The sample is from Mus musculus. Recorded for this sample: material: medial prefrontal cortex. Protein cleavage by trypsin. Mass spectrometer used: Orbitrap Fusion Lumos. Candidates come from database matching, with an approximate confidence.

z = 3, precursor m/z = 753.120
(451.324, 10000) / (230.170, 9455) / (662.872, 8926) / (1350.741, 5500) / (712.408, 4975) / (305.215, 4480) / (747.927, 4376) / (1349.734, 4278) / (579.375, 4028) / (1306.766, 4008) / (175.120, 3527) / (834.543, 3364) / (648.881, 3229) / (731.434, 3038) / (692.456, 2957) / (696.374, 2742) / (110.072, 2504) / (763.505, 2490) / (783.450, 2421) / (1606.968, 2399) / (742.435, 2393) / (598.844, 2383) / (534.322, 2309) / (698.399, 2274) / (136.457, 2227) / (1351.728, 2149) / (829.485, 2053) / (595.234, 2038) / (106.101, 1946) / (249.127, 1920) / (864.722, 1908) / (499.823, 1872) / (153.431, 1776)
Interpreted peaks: y1+ 451.324, y2+ 579.375, y3+ 692.456, y4+ 763.505, y5+ 834.543, b4++ 534.322, b5++ 598.844, b6++ 662.872, b7++ 712.408, b8++ 747.927, b9++ 783.450, cleaved tag 305.215
Top candidate: (+304.21)-K(+304.21)NSEEQVAALQK(+304.21)
Reliability: 99%
Close rivals: none
PTMs: a TMTpro tag on the N-terminus, a TMTpro tag on K1 and a TMTpro tag on K12
Monoisotopic mass: 2256.3259 Da
Bonds covered: 8 of 11
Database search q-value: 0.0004
Source protein: Golgin subfamily A member 4 (Golga4, Q91VW5)
Taxon: Mus musculus
Observed mass: 2256.338 Da
Stretches of unproven order: K1-E4